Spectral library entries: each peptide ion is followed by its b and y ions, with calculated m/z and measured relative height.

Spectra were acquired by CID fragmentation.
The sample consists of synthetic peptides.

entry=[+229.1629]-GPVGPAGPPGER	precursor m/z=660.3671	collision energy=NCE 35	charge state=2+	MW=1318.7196
  765.446 <1000> = b(7)+
  837.421 <600> = y(9)+
  540.334 <580> = b(4)+
  1033.542 <490> = y(11)+
  780.400 <470> = y(8)+
  708.424 <460> = b(6)+
  483.313 <410> = b(3)+
  1145.615 <350> = b(11)+
  287.192 <330> = b(1)+
  612.310 <240> = y(6)+
  555.289 <230> = y(5)+
  637.387 <60> = b(5)+
  862.498 <60> = b(8)+
  936.490 <60> = y(10)+
  1016.573 <60> = b(10)+
  384.244 <50> = b(2)+
  458.236 <50> = y(4)+
  683.347 <50> = y(7)+
  517.275 <40> = y(11)++
  361.183 <20> = y(3)+
  419.214 <10> = y(9)++
END

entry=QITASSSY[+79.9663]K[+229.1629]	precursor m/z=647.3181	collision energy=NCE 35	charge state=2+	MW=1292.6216
  793.369 <1000> = y(4)+
  880.401 <990> = y(5)+
  706.337 <730> = y(3)+
  526.747 <620> = y(7)++
  397.188 <570> = y(4)++
  619.305 <520> = y(2)+
  376.276 <370> = y(1)+
  1052.486 <330> = y(7)+
  476.223 <260> = y(6)++
  951.439 <230> = y(6)+
  440.704 <210> = y(5)++
  501.267 <130> = b(5)+
  583.289 <120> = y(8)++
  588.299 <110> = b(6)+
  242.150 <100> = b(2)+
  414.235 <100> = b(4)+
  343.198 <60> = b(3)+
  918.360 <50> = b(8)+
  675.331 <40> = b(7)+
END

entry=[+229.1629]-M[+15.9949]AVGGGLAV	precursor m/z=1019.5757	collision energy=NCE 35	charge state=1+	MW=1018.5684
  902.497 <1000> = b(8)+
  831.460 <780> = b(7)+
  547.311 <290> = b(3)+
  718.376 <180> = b(6)+
  448.243 <100> = b(2)+
  604.333 <90> = b(4)+
  661.354 <80> = b(5)+
  377.206 <70> = b(1)+
  643.377 <30> = y(8)+
  572.340 <10> = y(7)+
END